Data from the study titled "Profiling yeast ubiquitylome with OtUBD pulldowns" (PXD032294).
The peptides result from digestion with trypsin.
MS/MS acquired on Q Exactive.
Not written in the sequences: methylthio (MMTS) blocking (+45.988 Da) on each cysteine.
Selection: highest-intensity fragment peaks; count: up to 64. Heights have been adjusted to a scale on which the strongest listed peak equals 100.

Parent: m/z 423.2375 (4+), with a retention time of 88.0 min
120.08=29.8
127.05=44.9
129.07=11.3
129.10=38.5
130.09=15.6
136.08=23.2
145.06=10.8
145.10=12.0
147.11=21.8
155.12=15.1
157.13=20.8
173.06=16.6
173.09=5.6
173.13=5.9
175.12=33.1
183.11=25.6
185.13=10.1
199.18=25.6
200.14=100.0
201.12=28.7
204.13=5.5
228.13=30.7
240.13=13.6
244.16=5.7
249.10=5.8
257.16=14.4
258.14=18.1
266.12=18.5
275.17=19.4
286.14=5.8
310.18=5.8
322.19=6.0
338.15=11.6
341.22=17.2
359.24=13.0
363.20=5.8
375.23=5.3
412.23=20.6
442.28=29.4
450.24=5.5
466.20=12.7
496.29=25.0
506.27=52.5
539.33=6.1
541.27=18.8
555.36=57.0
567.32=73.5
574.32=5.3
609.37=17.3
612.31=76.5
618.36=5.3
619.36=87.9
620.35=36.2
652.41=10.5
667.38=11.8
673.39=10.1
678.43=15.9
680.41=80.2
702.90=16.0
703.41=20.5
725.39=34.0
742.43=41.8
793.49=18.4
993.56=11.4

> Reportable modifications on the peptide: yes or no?
No, there is none to report.

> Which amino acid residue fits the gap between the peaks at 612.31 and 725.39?
Gap: 113.08 | Match: leucine or isoleucine (L/I) | Residue mass: 113.08

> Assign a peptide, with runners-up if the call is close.
GDIALRPEILAEHQK [99%]

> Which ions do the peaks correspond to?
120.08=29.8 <unassigned>
127.05=44.9 <unassigned>
129.07=11.3 <unassigned>
129.10=38.5 <y1-H2O+>
130.09=15.6 <y1-NH3+>
136.08=23.2 <unassigned>
145.06=10.8 <a2+>
145.10=12.0 <unassigned>
147.11=21.8 <y1+>
155.12=15.1 <unassigned>
157.13=20.8 <unassigned>
173.06=16.6 <b2+>
173.09=5.6 <unassigned>
173.13=5.9 <unassigned>
175.12=33.1 <unassigned>
183.11=25.6 <unassigned>
185.13=10.1 <unassigned>
199.18=25.6 <unassigned>
200.14=100.0 <unassigned>
201.12=28.7 <unassigned>
204.13=5.5 <unassigned>
228.13=30.7 <unassigned>
240.13=13.6 <unassigned>
244.16=5.7 <unassigned>
249.10=5.8 <unassigned>
257.16=14.4 <y2-H2O+>
258.14=18.1 <a3+>
266.12=18.5 <unassigned>
275.17=19.4 <y2+>
286.14=5.8 <b3+>
310.18=5.8 <unassigned>
322.19=6.0 <unassigned>
338.15=11.6 <unassigned>
341.22=17.2 <unassigned>
359.24=13.0 <unassigned>
363.20=5.8 <y6++>
375.23=5.3 <unassigned>
412.23=20.6 <y3+>
442.28=29.4 <unassigned>
450.24=5.5 <unassigned>
466.20=12.7 <unassigned>
496.29=25.0 <unassigned>
506.27=52.5 <unassigned>
539.33=6.1 <unassigned>
541.27=18.8 <y4+>
555.36=57.0 <unassigned>
567.32=73.5 <unassigned>
574.32=5.3 <unassigned>
609.37=17.3 <unassigned>
612.31=76.5 <y5+>
618.36=5.3 <unassigned>
619.36=87.9 <unassigned>
620.35=36.2 <unassigned>
652.41=10.5 <unassigned>
667.38=11.8 <y11++>
673.39=10.1 <unassigned>
678.43=15.9 <unassigned>
680.41=80.2 <unassigned>
702.90=16.0 <y12++>
703.41=20.5 <y12++ M+1>
725.39=34.0 <y6+>
742.43=41.8 <unassigned>
793.49=18.4 <unassigned>
993.56=11.4 <unassigned>

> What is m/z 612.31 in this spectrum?
The annotation at m/z 612.31 is y5+, which stands for the last 5 residues (AEHQK), charge 1+.

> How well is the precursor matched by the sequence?
The theoretical m/z is 423.2375, which gives an error of 0.0 ppm.